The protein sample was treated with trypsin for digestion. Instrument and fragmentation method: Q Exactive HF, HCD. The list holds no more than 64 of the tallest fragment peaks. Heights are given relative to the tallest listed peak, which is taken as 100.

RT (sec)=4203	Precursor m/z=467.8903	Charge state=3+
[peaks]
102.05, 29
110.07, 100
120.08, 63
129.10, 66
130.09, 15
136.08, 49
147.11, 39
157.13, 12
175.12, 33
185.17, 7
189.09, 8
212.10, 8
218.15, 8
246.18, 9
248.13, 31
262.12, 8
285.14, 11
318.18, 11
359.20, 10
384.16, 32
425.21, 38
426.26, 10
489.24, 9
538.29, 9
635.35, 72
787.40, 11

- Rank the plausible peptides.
  - HFTHEDPLYSR: almost certain

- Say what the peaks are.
  y1 (175.12), y3 (425.21), y4 (538.29), y5 (635.35), y5^2+ (318.18), b2 (285.14), b4^2+ (262.12), b6^2+ (384.16), immonium E (102.05), immonium H (110.07), immonium F (120.08), immonium Y (136.08)